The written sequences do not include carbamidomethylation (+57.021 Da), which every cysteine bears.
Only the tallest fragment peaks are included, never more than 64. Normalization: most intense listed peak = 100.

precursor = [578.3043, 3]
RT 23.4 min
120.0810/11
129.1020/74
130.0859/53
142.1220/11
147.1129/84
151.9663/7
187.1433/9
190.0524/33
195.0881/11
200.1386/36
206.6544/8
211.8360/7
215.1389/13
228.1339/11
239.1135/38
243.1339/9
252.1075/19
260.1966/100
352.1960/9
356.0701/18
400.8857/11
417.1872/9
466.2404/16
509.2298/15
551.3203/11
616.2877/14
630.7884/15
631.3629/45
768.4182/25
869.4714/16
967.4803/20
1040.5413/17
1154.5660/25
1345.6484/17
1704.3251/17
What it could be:
1) ITHNINGNTHELEIK - confident, 99%
Bond coverage: 11 of 14
Precursor neutral mass: 1731.891 Da
Assigned peaks:
y1	147.1129
y2	260.1966
y5	631.3629
y6	768.4182
y7	869.4714
y9	1040.5413
y10	1154.5660
b2	215.1389
b3	352.1960
b4	466.2404
b11(2+)	616.2877
y1-H2O	129.1020
y1-NH3	130.0859
a2	187.1433
internal-NI-CO	200.1386
internal-NI	228.1339
internal-TH	239.1135
internal-EL	243.1339
internal-HN	252.1075

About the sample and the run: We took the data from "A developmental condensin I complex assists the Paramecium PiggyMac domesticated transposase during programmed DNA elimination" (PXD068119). The biological source of the sample is Paramecium tetraurelia. Digestion protease: trypsin. Spectra were acquired on timsTOF Pro 2.